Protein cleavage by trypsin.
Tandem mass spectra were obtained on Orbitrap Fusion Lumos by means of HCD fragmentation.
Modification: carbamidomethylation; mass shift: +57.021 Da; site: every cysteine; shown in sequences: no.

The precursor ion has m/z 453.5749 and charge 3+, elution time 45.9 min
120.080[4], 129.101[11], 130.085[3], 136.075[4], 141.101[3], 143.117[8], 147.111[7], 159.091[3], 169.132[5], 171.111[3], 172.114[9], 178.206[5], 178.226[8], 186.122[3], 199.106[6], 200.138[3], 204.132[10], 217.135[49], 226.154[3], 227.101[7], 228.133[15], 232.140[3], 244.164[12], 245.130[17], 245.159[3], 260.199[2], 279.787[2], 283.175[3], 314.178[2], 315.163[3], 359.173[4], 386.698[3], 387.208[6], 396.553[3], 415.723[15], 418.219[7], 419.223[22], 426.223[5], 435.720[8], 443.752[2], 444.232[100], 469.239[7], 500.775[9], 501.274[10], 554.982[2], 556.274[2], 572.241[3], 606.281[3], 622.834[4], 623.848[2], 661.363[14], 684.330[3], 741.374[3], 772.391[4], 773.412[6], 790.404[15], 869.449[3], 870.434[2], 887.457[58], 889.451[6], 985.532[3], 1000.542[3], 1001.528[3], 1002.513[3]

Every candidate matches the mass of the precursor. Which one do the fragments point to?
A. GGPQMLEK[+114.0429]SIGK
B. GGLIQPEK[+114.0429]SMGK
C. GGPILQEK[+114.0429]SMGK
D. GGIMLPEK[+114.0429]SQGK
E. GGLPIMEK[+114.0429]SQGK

GGIMLPEK[+114.0429]SQGK, listed as D. How many b and y ions match? 3 for A, 4 for B, 3 for C, 12 for D and 7 for E.

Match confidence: high
Explained peaks:
147.111 → y1
204.132 → y2
419.223 → y4
661.363 → y5
790.404 → y6
887.457 → y7
444.232 → y7²⁺
1000.542 → y8
500.775 → y8²⁺
622.834 → y10²⁺
228.133 → b3
359.173 → b4
129.101 → y1-H2O
130.085 → y1-NH3
186.122 → y2-H2O
315.163 → y3-NH3
772.391 → y6-H2O
386.698 → y6-H2O²⁺
869.449 → y7-H2O
870.434 → y7-NH3
435.720 → y7-NH3²⁺
200.138 → a3
143.117 → internal GI-CO
171.111 → internal GI
199.106 → internal PE-CO
217.135 → internal IM-CO
227.101 → internal PE
245.130 → internal IM
469.239 → internal PEK[+114.0429]
556.274 → internal PEK[+114.0429]S
684.330 → internal PEK[+114.0429]SQ
501.274 → y8²⁺ isotope